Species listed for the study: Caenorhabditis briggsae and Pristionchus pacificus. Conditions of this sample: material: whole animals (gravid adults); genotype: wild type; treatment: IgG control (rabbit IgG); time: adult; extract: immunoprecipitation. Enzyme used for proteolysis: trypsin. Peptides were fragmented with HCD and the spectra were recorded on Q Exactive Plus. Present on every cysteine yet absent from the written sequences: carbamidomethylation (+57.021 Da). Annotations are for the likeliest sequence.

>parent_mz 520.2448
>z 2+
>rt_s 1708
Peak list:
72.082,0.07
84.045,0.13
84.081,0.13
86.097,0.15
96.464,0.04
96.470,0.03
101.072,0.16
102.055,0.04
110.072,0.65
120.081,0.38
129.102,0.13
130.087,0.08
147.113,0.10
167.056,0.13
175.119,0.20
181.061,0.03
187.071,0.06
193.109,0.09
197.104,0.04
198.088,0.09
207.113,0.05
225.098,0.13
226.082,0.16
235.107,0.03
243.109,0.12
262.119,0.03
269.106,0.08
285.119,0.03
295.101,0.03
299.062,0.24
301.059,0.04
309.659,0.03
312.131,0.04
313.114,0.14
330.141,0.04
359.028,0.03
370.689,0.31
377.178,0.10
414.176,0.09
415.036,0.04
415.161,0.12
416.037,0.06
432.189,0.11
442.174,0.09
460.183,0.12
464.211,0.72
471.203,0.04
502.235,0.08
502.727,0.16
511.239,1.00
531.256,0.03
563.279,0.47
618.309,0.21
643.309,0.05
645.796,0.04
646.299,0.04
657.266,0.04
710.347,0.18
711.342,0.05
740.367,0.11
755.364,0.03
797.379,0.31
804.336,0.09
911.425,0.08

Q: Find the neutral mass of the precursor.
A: 1038.475 Da [(m/z − 1.00728) × 2].

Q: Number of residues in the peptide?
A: 9 residues long.

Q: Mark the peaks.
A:
72.082	imm. V
84.045	imm. Q-NH3
101.072	a(1)
120.081	imm. F
175.119	y(1)
207.113	int. SF-CO
225.098	b(2)-H2O
226.082	b(2)-NH3
235.107	int. SF
243.109	b(2)
312.131	b(3)-H2O
313.114	b(3)-NH3
330.141	b(3)
377.178	y(3)
460.183	b(4)-NH3
464.211	y(4)
511.239	prec-H2O(2+)
563.279	y(5)
710.347	y(6)
797.379	y(7)
911.425	y(8)

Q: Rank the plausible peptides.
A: QNSFVSSDR
Match confidence: secure, 99%
Other possibilities: nothing close

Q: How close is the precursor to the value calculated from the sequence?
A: Theory gives m/z 520.2438; the error is then +1.9 ppm.

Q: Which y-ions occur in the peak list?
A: y1, y3, y4, y5, y6, y7 and y8.

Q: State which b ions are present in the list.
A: b2 and b3.